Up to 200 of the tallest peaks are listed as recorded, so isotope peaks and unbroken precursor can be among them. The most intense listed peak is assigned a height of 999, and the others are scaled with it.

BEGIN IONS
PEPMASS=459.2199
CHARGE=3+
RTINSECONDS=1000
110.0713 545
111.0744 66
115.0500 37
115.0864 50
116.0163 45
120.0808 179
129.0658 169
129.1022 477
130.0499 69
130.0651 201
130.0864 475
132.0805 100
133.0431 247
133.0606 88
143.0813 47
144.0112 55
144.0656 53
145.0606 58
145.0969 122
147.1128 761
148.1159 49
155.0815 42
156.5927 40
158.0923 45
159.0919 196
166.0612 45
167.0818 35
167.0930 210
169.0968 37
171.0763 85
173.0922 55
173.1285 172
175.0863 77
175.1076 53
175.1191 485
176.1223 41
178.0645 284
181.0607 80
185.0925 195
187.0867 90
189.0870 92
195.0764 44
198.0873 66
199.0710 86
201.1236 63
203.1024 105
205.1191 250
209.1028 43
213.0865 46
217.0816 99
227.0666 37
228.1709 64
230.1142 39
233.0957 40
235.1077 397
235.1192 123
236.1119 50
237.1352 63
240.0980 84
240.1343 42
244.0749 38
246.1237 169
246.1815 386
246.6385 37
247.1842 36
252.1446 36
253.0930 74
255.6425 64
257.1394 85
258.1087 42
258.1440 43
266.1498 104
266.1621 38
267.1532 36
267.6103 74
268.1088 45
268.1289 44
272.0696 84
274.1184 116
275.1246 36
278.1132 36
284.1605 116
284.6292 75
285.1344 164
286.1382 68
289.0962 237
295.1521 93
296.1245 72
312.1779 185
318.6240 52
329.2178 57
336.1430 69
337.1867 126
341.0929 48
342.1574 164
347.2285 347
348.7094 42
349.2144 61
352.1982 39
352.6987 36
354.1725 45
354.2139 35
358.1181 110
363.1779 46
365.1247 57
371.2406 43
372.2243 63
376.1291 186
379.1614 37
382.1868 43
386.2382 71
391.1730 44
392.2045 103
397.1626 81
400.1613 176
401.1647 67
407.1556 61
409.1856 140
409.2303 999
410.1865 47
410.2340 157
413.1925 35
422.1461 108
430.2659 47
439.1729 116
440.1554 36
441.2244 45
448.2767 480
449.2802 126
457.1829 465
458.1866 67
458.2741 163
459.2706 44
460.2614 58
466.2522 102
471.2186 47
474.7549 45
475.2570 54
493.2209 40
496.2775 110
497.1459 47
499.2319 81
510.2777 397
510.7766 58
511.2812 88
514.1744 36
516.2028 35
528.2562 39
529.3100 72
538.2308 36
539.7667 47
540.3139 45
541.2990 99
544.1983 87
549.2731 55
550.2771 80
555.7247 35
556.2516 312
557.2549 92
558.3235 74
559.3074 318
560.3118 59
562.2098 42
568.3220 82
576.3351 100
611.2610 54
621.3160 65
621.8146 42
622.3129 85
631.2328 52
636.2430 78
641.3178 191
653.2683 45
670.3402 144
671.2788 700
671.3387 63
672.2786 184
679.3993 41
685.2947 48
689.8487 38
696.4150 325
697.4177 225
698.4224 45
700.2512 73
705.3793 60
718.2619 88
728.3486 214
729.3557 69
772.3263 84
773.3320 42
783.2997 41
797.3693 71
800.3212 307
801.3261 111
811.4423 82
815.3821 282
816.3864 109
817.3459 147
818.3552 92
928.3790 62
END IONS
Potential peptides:
* DFH[+57.0215]VDEQTTVK [0.35]
* [+57.0215]-DFHVDEQTTVK [0.20]
* D[+57.0215]FHVDEQTTVK [0.15]
Too few site-determining ions to place the modification firmly.
Neutral mass: 1374.638 Da
Explained peaks (first sequence):
mz,ion
110.07,immonium H
111.07,immonium H isotope
120.08,immonium F
129.10,y1-H2O
130.09,y1-NH3
147.11,y1
148.12,y1 isotope
228.17,y2-H2O
235.11,a2
236.11,a2 isotope
246.18,y2
247.18,y2 isotope
329.22,y3-H2O
336.14,b5++
347.23,y3
409.19,int(H[+57.0215]VD)
410.19,int(H[+57.0215]VD) isotope
430.27,y4-H2O
439.17,b3-H2O
441.22,int(FH[+57.0215]V)
448.28,y4
449.28,y4 isotope
457.18,b3
458.19,b3 isotope
528.26,a4
556.25,b4
557.25,b4 isotope
558.32,y5-H2O
559.31,y5-NH3
560.31,y5-NH3 isotope
576.34,y5
653.27,b5-H2O
671.28,b5
672.28,b5 isotope
705.38,y6
772.33,a6
773.33,a6 isotope
800.32,b6
801.33,b6 isotope
928.38,b7

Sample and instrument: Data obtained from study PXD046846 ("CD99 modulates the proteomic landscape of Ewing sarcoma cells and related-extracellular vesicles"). The sample under study is from Homo sapiens. Recorded for this sample: strain: TC-71; material: extracellular vesicles from cell culture medium; health: Ewing sarcoma; medium: IMDM with 10% vesicle-depleted fetal bovine serum; time: 24 h conditioning; extract: RIPA lysate, tryptic digest. The protein sample was treated with trypsin for digestion. Instrument = Q Exactive.